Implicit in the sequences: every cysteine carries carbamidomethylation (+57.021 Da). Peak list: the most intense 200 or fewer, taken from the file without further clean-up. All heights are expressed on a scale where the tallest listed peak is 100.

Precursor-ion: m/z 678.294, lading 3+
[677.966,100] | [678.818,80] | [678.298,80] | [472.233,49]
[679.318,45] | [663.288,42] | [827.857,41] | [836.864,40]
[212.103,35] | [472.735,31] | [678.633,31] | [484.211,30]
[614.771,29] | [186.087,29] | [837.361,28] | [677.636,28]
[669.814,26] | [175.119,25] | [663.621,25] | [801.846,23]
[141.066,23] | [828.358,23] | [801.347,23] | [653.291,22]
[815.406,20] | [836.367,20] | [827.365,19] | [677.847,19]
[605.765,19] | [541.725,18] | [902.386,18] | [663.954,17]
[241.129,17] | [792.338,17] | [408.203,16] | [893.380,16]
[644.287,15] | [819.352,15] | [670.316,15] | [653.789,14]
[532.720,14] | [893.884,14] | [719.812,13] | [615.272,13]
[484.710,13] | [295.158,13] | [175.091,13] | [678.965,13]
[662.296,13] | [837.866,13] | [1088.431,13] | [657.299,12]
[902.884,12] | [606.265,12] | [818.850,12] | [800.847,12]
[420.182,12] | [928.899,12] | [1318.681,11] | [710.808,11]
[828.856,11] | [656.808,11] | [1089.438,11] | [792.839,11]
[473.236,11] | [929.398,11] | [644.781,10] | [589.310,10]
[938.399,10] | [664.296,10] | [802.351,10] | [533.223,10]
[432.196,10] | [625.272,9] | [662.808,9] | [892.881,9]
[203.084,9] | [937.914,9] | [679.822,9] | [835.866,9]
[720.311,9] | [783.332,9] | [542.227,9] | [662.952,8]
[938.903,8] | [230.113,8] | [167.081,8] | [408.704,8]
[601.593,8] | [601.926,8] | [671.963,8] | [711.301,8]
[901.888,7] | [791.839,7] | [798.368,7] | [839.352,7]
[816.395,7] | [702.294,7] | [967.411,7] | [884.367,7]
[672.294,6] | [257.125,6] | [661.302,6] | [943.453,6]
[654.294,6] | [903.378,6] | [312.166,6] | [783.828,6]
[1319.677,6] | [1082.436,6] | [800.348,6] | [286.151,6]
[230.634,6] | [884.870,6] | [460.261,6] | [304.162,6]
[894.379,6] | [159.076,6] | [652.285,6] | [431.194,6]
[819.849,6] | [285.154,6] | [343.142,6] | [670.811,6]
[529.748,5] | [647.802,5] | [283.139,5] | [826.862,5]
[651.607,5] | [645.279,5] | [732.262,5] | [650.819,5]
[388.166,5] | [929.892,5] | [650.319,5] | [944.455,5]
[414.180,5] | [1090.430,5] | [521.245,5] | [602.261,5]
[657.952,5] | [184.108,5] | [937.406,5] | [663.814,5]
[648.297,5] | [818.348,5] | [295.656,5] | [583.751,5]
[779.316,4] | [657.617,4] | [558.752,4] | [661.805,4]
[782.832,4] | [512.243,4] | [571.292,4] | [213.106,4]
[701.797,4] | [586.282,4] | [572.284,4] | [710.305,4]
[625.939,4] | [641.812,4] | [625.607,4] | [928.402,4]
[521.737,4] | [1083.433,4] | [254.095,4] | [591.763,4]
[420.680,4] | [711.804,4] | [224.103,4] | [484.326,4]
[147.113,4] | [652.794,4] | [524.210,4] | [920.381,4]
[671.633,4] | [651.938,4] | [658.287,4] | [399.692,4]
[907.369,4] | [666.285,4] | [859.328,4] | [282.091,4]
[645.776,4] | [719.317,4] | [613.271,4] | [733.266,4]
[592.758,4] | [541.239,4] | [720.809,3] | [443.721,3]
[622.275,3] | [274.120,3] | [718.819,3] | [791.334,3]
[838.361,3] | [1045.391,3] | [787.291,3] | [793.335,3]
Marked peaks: y1+ at 175.119; y2+ at 304.162; y3+ at 460.261; y3++ at 230.634; y4+ at 589.310; y4++ at 295.158; y6+ at 815.406; y6++ at 408.203; y7++ at 443.721; y8+ at 943.453; y8++ at 472.233; y9+ at 1082.436; y9++ at 541.725; y11++ at 662.296; y12++ at 719.812; y13++ at 801.347; y14++ at 836.864; y15++ at 902.386; y15+++ at 601.926; y16++ at 937.914; y16+++ at 625.607; b2+ at 159.076; b3+ at 230.113; b5+ at 432.196; y2-H2O+ at 286.151; y4-H2O+ at 571.292; y4-NH3+ at 572.284; y6-NH3+ at 798.368; y6-NH3++ at 399.692; y9-H2O++ at 532.720; y11-H2O++ at 653.291; y12-H2O++ at 710.808; y13-H2O++ at 792.338; y14-H2O++ at 827.857; y15-H2O++ at 893.380; y16-H2O++ at 928.899; b2-H2O+ at 141.066; b3-H2O+ at 212.103; b4-H2O+ at 343.142; b5-H2O+ at 414.180; AM-CO internal at 175.091; AM internal at 203.084; AMA internal at 274.120; PEER internal at 512.243; b3-H2O+ iso1 at 213.106; y4++ iso1 at 295.656; y6++ iso1 at 408.704; y8++ iso1 at 472.735; y8++ iso2 at 473.236; y9-H2O++ iso1 at 533.223; y9++ iso1 at 542.227; y15+++ iso1 at 602.261; y16+++ iso1 at 625.939; y11-H2O++ iso1 at 653.789; y11-H2O++ iso2 at 654.294; y12++ iso1 at 720.311; y12++ iso2 at 720.809; y13-H2O++ iso1 at 792.839; y13-H2O++ iso2 at 793.335; y13++ iso1 at 801.846; y13++ iso2 at 802.351; y14-H2O++ iso1 at 828.358; y14-H2O++ iso2 at 828.856; y14++ iso1 at 837.361; y14++ iso2 at 837.866; y14++ iso3 at 838.361; y15-H2O++ iso1 at 893.884; y15-H2O++ iso2 at 894.379; y15++ iso1 at 902.884; y15++ iso2 at 903.378; y16-H2O++ iso1 at 929.398; y16-H2O++ iso2 at 929.892; y8+ iso1 at 944.455; y9+ iso1 at 1083.433
Top hit: GTAMAYDQIDGAPEERER plus an aluminium ion in place of three protons (+23.958 Da), site not determined 90%
Protein: Elongation factor Tu (tuf, A0ABN3ZL50); Residues: 43-60

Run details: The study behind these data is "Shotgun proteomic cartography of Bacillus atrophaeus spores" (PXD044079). organism=Bacillus atrophaeus ATCC 9372. The protein sample was treated with trypsin for digestion. Tandem mass spectra were obtained on Q Exactive HF.